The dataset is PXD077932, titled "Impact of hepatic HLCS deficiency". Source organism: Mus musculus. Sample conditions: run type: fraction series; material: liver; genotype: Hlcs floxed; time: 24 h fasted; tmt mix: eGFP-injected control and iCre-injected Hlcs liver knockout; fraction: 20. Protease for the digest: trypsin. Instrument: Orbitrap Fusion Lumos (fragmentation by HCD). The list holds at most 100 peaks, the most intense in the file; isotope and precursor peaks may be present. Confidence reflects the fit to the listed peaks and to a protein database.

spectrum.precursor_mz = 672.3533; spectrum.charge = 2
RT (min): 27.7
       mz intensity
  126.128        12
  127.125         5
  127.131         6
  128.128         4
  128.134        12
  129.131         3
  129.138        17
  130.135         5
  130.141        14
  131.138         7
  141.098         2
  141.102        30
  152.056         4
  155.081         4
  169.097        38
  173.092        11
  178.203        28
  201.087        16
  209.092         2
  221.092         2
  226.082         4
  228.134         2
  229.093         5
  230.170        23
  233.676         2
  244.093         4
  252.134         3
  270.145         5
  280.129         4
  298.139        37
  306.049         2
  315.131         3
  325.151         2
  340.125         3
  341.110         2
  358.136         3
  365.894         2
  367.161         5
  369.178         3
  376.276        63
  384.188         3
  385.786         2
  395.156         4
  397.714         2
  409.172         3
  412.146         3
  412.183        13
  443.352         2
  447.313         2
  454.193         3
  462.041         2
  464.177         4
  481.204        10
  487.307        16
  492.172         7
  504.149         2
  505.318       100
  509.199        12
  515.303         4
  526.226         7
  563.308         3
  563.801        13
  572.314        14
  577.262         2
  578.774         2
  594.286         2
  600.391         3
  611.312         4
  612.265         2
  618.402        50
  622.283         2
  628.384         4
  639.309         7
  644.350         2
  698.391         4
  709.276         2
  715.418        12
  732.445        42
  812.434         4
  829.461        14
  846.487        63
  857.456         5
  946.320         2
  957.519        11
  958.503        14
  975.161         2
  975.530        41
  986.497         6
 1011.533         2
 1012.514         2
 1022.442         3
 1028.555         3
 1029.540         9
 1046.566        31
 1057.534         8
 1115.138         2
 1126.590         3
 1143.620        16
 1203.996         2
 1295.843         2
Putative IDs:
* AEPAENNLEK[+229.1629] (prob. 99%)
Modifications: a TMT 6/10/11-plex tag on K10; Cleavages seen: 8 of 9; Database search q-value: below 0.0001; Protein: Aquaporin-9 (Aqp9, Q9JJJ3); Residues: 279-288; Precursor neutral mass: 1342.692 Da
Annotation: 505.318: y2, 376.276: y1, 846.487: y5, 618.402: y3, 732.445: y4, 975.530: y6, 169.097: internal-PA, 298.139: b3, 1046.566: y7, 141.102: internal-PA-CO, 230.170: tag ion, 129.138: reporter, 1143.620: y8, 487.307: y2-H2O, 201.087: b2, 130.141: reporter, 829.461: y5-NH3, 958.503: y6-NH3, 572.314: y8^2+, 563.801: y8-NH3^2+, 412.183: internal-PAEN, 126.128: reporter, 715.418: y4-NH3, 128.134: reporter, 173.092: a2, 957.519: y6-H2O, 1029.540: y7-NH3, 639.309: internal-PAENNL, 526.226: internal-PAENN, 131.138: reporter, 127.131: reporter, 130.135: reporter, 270.145: a3, 229.093: internal-NN, 127.125: reporter, 128.128: reporter, 280.129: b3-H2O, 244.093: internal-EN, 226.082: internal-EN-H2O, 315.131: internal-AEN, 1028.555: y7-H2O, 129.131: reporter, 1126.590: y8-NH3, 358.136: internal-ENN, 340.125: internal-ENN-H2O, 369.178: b4, 563.308: y8-H2O^2+, 600.391: y3-H2O, 612.265: b6, 228.134: internal-NL, 709.276: b7-NH3